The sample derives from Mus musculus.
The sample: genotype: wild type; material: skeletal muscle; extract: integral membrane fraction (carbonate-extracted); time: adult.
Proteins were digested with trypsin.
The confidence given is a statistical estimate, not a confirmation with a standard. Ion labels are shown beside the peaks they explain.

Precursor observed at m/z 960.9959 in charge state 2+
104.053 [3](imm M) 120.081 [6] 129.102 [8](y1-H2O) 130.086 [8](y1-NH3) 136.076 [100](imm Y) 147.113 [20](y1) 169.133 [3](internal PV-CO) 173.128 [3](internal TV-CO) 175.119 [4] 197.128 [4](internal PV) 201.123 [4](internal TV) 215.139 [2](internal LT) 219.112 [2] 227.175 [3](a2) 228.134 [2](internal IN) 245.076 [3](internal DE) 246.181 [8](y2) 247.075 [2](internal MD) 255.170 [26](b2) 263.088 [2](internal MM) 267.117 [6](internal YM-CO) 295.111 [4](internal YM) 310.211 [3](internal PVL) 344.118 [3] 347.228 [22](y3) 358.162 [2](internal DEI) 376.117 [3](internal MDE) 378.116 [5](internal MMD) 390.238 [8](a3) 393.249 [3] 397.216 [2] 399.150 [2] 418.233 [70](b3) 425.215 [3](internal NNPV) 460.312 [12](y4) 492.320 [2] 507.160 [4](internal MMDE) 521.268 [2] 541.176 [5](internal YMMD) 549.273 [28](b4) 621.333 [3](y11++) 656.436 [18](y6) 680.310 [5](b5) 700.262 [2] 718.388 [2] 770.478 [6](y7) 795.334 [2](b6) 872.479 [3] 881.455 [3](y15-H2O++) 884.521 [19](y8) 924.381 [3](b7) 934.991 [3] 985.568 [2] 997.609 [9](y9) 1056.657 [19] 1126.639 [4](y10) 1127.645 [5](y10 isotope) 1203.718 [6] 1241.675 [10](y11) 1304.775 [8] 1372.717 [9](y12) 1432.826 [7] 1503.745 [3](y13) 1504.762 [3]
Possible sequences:
1. (fo)-ILYMMDEINNPVLTVK [strong, 90%]
Mods: formylation on the N-terminus; Error: +1.9 ppm; Bonds covered: 13 of 15; Neutral mass: 1919.977 Da; Stretches of unproven order: I1-L2, P11-V12